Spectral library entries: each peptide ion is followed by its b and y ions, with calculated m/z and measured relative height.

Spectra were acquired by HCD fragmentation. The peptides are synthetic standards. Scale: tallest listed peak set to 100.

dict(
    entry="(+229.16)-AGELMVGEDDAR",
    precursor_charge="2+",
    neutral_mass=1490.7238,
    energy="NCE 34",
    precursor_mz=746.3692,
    mz=[175.119,246.156,301.207,358.229,361.183,476.210,487.271,600.355,662.274,731.396,761.342,830.464,887.486,892.383,1005.467,1016.528,1131.555,1191.531,1246.582,1317.619],
    abundance=[17,100,12,5,20,5,21,19,5,28,4,11,4,4,4,3,6,4,15,2],
    ion=["y1","y2","b1","b2","y3","y4","b3","b4","y6","b5","y7","b6","b7","y8","y9","b8","b9","y11","b10","b11"]
)

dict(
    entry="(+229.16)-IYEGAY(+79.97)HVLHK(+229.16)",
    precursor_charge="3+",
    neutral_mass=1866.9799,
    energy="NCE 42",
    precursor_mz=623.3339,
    mz=[257.171,313.713,343.254,363.247,376.276,431.777,506.318,513.335,553.292,572.257,617.321,621.792,626.419,635.360,678.334,692.382,725.487,763.419,862.546,1006.448,1143.507],
    abundance=[33,6,33,3,100,4,16,99,1,32,3,5,65,21,2,30,16,67,3,51,5],
    ion=["y2(2+)","y3(2+)","b1","y4(2+)","y1","y5(2+)","b2","y2","y6(2+)","b7(2+)","y8(2+)","b8(2+)","y3","b3","b9(2+)","b4","y4","b5","y5","b6","b7"]
)

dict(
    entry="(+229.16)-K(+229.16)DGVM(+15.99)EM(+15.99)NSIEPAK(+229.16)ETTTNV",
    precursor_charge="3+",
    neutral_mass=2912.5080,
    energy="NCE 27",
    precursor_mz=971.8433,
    mz=[232.129,333.177,351.731,429.776,434.225,503.294,567.815,587.428,595.335,641.333,659.856,698.354,702.455,741.870,798.412,816.936,862.934,890.453,946.979,1005.580,1021.573,1092.610,1125.608,1134.623,1189.663,1190.129,1318.705,1431.789,1518.821],
    abundance=[6,5,39,2,2,6,12,3,30,10,7,12,8,28,45,4,100,4,4,3,8,4,3,3,74,3,33,7,4],
    ion=["y2","y3","b2(2+)","b4(2+)","y4","b5(2+)","b6(2+)","b1","y9(2+)","b7(2+)","y10(2+)","b8(2+)","b2","b9(2+)","b10(2+)","y13(2+)","b11(2+)","y14(2+)","b13(2+)","b5","y7","y8","b14(2+)","b6","y9","b15(2+)","y10","y11","y12"]
)

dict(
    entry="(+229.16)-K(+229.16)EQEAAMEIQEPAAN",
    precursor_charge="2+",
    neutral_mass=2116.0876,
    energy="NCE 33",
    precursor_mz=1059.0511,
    mz=[133.061,204.098,275.135,372.188,501.230,587.428,623.847,688.368,716.471,744.910,808.940,844.529,873.461,921.987,957.506,973.572,993.024,1044.609,1115.646,1246.687,1375.729,1488.813,1616.872,1745.914],
    abundance=[4,11,5,49,3,7,20,100,7,42,59,4,66,7,9,7,5,8,12,13,21,11,8,7],
    ion=["y1","y2","y3","y4","y5","b1","b7(2+)","b8(2+)","b2","b9(2+)","b10(2+)","b3","b11(2+)","b12(2+)","b13(2+)","b4","b14(2+)","b5","b6","b7","b8","b9","b10","b11"]
)

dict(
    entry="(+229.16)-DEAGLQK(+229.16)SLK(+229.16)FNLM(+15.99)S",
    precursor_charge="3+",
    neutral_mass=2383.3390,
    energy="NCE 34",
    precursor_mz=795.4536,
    mz=[253.085,345.197,474.240,545.277,600.853,602.298,644.369,700.911,715.382,843.441,879.540,920.542,1010.096],
    abundance=[15,100,54,23,38,31,38,23,31,15,8,15,15],
    ion=["y2","b1","b2","b3","b7(2+)","b4","b8(2+)","b9(2+)","b5","b6","b10(2+)","y12(2+)","b12(2+)"]
)

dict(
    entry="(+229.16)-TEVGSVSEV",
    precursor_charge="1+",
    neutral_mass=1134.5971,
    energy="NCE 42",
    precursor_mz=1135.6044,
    mz=[331.218,460.260,559.329,616.350,703.382,802.451,889.483],
    abundance=[46,100,20,34,24,3,2],
    ion=["b1","b2","b3","b4","b5","b6","b7"]
)

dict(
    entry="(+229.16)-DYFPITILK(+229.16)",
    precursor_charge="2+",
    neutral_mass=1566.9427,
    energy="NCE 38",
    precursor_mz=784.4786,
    mz=[345.197,376.276,457.318,489.360,508.260,530.852,602.444,655.329,703.492,752.382,816.576,865.466,913.628,966.513,1060.697,1079.597,1192.682,1223.760],
    abundance=[89,67,2,54,100,1,23,98,36,13,8,15,77,15,11,8,5,6],
    ion=["b1","y1","y6(2+)","y2","b2","y7(2+)","y3","b3","y4","b4","y5","b5","y6","b6","y7","b7","b8","y8"]
)